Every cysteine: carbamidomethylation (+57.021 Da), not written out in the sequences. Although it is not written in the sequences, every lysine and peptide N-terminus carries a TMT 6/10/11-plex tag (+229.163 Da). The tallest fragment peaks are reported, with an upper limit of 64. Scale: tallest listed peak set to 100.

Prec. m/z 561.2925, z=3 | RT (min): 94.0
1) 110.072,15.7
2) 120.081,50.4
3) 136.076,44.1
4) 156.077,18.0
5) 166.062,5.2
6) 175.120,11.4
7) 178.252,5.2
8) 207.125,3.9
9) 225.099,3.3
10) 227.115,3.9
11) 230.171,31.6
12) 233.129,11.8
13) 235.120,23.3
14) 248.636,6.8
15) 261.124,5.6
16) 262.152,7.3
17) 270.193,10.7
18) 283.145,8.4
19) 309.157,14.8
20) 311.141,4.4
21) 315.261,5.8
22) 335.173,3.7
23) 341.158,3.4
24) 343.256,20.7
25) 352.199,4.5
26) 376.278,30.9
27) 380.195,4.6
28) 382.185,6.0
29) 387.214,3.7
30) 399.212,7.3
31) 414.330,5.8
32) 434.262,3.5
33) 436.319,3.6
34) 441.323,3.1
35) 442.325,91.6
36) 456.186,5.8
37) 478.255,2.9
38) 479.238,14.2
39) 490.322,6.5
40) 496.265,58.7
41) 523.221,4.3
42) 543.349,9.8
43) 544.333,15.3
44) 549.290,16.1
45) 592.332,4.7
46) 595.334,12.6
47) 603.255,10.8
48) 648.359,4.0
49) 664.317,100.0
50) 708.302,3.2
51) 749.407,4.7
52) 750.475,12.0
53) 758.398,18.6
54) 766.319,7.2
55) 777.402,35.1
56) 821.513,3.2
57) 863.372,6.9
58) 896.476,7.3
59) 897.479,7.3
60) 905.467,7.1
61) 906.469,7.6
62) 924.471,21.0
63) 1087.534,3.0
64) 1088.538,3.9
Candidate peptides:
1) GFDDIFYVPHSR - 99%
Modifications: only the fixed ones | Chemical formula: C76[13C]4H113N18[15N]O21 | Calculated mass: 1680.8463 Da | Cleavages seen: 10 of 11 | Neutral mass: 1680.856 Da
Peak identities:
mz,ion
110.07,Imm-H
120.08,Imm-F
136.08,Imm-Y
175.12,y1
207.13,internal PH-CO
225.10,internal HS
230.17,whole tag
235.12,internal PH
248.64,y4²⁺
262.15,y2
283.15,internal FY-CO
311.14,internal FY
382.19,y3-NH3
399.21,y3
434.26,b2
478.26,y4-H2O
479.24,y4-NH3
496.27,y4
549.29,b3
595.33,y5
664.32,b4
749.41,a5
758.40,y6
777.40,b5
896.48,a6
897.48,a6 M+1
905.47,y7
906.47,y7 M+1
924.47,b6
1087.53,b7
1088.54,b7 M+1

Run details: This sample is of Desulfitobacterium hafniense DCB-2 origin. Protease: trypsin. MS2 spectra: HCD, acquired on Orbitrap Fusion Lumos.